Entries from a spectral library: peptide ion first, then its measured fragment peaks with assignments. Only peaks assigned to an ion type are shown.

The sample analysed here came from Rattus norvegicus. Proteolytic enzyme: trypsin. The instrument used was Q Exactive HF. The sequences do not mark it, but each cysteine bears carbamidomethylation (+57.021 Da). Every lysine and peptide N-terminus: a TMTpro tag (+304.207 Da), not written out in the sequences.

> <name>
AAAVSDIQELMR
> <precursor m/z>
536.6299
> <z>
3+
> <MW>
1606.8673
MZ | intensity | ion
----- | ----- | -----
158.092 | 3 | y1-NH3
175.119 | 15 | y1
258.108 | 5 | internal QE
289.132 | 6 | y2-NH3
305.214 | 3 | intact tag
306.159 | 8 | y2
348.257 | 3 | a1
371.192 | 4 | internal IQE
376.251 | 13 | b1
419.243 | 12 | y3
447.288 | 41 | b2
490.331 | 8 | a3
518.325 | 100 | b3
548.285 | 22 | y4
589.399 | 3 | a4
617.394 | 22 | b4
658.333 | 6 | y5-H2O
659.316 | 13 | y5-NH3
676.344 | 47 | y5
686.414 | 3 | b5-H2O
704.426 | 5 | b5
789.428 | 9 | y6
801.443 | 3 | b6-H2O
819.453 | 42 | b6
904.455 | 5 | y7
991.487 | 8 | y8
Reliability: 99%

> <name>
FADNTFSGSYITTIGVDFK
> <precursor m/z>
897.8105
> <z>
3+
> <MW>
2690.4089
MZ | intensity | ion
----- | ----- | -----
120.081 | 40 | immonium F
136.076 | 61 | immonium Y
305.215 | 9 | intact tag
451.320 | 35 | y1
598.389 | 45 | y2
713.416 | 52 | y3
752.390 | 20 | b4
812.485 | 23 | y4
835.427 | 32 | b5-H2O
853.439 | 54 | b5
869.506 | 100 | y5
961.517 | 30 | y15-H2O(2+)
982.496 | 34 | b6-H2O
982.590 | 18 | y6
1000.507 | 53 | b6
1069.526 | 14 | b7-H2O
1083.639 | 9 | y7
1087.539 | 40 | b7
1126.549 | 18 | b8-H2O
1144.560 | 14 | b8
1184.686 | 14 | y8
1203.598 | 10 | a9
1213.583 | 76 | b9-H2O
1231.593 | 43 | b9
1376.646 | 26 | b10-H2O
1394.656 | 24 | b10
1608.791 | 9 | b12
Reliability: 99%

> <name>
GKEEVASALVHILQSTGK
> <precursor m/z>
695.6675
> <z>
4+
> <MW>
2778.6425
MZ | intensity | ion
----- | ----- | -----
110.071 | 57 | immonium H
451.320 | 24 | y1
508.341 | 11 | y2
609.389 | 12 | y3
807.452 | 7 | y5-NH3
824.480 | 17 | y5
937.564 | 27 | y6
1050.649 | 7 | y7
1151.692 | 7 | b5
1222.729 | 9 | b6
1291.750 | 8 | b7-H2O
1309.758 | 14 | b7
1362.787 | 16 | b8-H2O
1380.798 | 59 | b8
1493.882 | 100 | b9
1592.950 | 82 | b10
1730.009 | 43 | b11
1843.094 | 13 | b12
Reliability: 99%

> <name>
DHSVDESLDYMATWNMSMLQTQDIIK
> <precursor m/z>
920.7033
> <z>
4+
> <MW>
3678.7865
MZ | intensity | ion
----- | ----- | -----
136.076 | 6 | immonium Y
159.092 | 9 | immonium W
451.320 | 45 | y1
564.404 | 44 | y2
644.333 | 6 | b3
677.489 | 12 | y3
743.401 | 7 | b4
792.516 | 18 | y4
858.427 | 15 | b5
987.470 | 15 | b6
1021.621 | 11 | y6
1056.492 | 16 | b7-H2O
1074.503 | 16 | b7
1169.579 | 7 | b8-H2O
1187.587 | 6 | b8
1284.605 | 6 | b9-H2O
1302.614 | 100 | b9
1437.682 | 14 | a10
1465.677 | 49 | b10
1596.717 | 25 | b11
1667.754 | 26 | b12
1750.791 | 30 | b13-H2O
1768.802 | 14 | b13
1936.869 | 7 | b14-H2O
2068.925 | 8 | b15
2268.982 | 7 | b17-H2O
Reliability: 99%